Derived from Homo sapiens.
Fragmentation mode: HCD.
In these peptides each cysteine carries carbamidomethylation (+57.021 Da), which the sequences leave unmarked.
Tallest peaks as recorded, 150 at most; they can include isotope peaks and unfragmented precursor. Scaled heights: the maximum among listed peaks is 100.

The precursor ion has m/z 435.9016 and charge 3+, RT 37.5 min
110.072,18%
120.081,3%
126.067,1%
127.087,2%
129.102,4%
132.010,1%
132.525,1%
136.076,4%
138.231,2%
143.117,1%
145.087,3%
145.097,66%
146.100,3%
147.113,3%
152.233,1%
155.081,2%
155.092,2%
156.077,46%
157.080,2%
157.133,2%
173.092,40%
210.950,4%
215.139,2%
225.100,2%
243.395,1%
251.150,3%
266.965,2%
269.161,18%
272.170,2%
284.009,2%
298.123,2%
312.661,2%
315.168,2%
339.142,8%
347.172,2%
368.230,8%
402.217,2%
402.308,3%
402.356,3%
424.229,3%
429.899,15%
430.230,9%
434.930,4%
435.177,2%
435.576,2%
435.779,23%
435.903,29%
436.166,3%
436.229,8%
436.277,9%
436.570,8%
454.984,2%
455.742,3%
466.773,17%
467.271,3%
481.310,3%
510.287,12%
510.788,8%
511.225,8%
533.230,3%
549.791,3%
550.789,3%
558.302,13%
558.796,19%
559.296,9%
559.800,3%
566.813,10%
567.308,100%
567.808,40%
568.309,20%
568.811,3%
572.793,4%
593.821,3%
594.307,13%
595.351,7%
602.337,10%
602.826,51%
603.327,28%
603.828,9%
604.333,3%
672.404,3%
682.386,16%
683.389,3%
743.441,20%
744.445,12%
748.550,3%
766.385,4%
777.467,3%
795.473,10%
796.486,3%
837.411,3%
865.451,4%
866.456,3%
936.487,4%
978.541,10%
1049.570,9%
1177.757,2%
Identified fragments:
y1 +H	156.077
y2 +L	269.161
y3 +V	368.230
y4 +L	481.310
y5 +N	595.351
y6 +S	682.386
y7 +L	795.473
y8++ +H	466.773
y9++ +S	510.287
y10++ +N	567.308
y11++ +A	602.826
y11+++	402.217
b2 +TA	173.092
b5 +NSH	511.225
b6++ +L	312.661
y2-H2O	251.150
y7-H2O	777.467
y10-H2O++	558.302
y10-NH3++	558.796
y11-H2O++	593.821
y11-NH3++	594.307
b2-H2O	155.081
b7-H2O++	347.172
b11-H2O++	566.813
a2	145.097
p-H2O+++	429.899
p+++	435.903
internal SH	225.100
internal LSN	315.168
internal NSH	339.142
immonium H	110.072
a2 iso1	146.100
y1 iso1	157.080
p-H2O+++ iso1	430.230
y8++ iso1	467.271
y9++ iso1	510.788
y10-NH3++ iso1	559.296
y10-NH3++ iso2	559.800
y10++ iso1	567.808
y10++ iso2	568.309
y10++ iso3	568.811
y11++ iso1	603.327
y11++ iso2	603.828
y11++ iso3	604.333
y6 iso1	683.389
Peptide: TANSHLSNLVLH
Confidence in the match: 0.99
Other contenders: nothing close
Molecular formula: C56H92N18O18
Precursor error: -0.6 ppm
Bonds covered: 11 of 11
Protein match: Ubiquitin carboxyl-terminal hydrolase 16 (USP16, Q9Y5T5)
Neutral mass: 1304.683 Da
Stretches of unproven order: none